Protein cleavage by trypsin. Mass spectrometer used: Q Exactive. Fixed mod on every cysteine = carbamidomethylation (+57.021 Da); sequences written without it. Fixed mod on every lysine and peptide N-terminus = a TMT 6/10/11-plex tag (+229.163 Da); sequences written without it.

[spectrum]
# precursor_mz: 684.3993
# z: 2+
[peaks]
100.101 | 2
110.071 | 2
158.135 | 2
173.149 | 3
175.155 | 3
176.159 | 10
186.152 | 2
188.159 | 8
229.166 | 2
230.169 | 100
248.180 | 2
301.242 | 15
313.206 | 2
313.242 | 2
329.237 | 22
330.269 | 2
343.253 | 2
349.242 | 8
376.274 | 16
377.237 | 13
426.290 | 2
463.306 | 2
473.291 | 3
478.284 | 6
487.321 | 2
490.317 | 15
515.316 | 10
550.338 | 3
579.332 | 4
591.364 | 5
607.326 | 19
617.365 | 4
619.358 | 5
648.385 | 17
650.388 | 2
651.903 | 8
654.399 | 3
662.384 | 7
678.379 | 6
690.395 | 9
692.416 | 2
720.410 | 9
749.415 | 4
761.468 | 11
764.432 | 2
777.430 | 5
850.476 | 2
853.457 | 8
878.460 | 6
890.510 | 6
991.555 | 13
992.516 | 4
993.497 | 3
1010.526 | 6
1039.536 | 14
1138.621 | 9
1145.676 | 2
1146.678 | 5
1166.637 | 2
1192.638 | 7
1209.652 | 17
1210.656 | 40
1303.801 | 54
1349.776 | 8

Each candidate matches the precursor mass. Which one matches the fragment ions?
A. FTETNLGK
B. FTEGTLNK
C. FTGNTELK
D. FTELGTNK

The answer is D, FTELGTNK. The b and y ions that match come to 8 for A, 9 for B, 6 for C and 13 for D.

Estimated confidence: very strong
Explained peaks:
- y1, 376.274
- y2, 490.317
- y3, 591.364
- y4, 648.385
- y5, 761.468
- y6, 890.510
- y7, 991.555
- b1, 377.237
- b2, 478.284
- b3, 607.326
- b4, 720.410
- b5, 777.430
- b7, 992.516
- y2-NH3, 473.291
- a1, 349.242
- a3, 579.332
- a4, 692.416
- cleaved tag, 230.169